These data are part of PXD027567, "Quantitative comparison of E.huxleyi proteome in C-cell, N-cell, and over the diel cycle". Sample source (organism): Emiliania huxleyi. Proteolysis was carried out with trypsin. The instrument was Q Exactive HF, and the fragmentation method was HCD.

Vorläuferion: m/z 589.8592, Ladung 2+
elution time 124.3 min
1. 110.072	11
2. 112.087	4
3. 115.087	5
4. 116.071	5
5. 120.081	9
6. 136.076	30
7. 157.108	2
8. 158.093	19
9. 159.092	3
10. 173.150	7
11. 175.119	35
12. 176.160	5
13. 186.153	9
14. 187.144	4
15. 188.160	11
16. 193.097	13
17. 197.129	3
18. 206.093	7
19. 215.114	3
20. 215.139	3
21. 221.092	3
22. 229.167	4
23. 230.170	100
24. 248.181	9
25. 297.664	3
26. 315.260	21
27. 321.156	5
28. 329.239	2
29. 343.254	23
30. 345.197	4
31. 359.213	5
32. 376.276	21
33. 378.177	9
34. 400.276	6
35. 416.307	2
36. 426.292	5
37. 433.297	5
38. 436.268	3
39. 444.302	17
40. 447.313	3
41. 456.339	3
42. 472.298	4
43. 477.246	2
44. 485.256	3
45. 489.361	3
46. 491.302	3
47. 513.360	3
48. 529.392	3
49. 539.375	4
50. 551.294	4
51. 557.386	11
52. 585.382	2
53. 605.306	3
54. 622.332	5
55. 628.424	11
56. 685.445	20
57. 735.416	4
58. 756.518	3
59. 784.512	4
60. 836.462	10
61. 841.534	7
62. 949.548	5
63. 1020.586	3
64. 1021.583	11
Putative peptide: [TMT6plex]-LTIAGVGYR
Conf.: 99%
Formula: C51[13C]4H92N13[15N]O14; Calculated monoisotopic mass: 1177.7022 Da; Mass error: +1.4 ppm; Matched intensity: 68%; From protein: Large ribosomal subunit protein uL6c (rpl6, Q4G353); Precursor neutral mass: 1177.704 Da; Order not shown by the fragments: none
Fragment ions:
112.087 imm(R-NH3)
136.076 imm(Y)
157.108 y1-H2O
158.093 y1-NH3
175.119 y1
187.144 int TI-CO
193.097 int GY-CO
197.129 int TI-H2O
215.139 int TI
221.092 int GY
230.170 intact tag
315.260 a1
321.156 y2-NH3
343.254 b1
378.177 y3-NH3
416.307 a2
426.292 b2-H2O
444.302 b2
477.246 y4-NH3
529.392 a3
539.375 b3-H2O
551.294 y5
557.386 b3
605.306 y6-NH3
622.332 y6
628.424 b4
685.445 b5
735.416 y7
756.518 a6
784.512 b6
836.462 y8
841.534 b7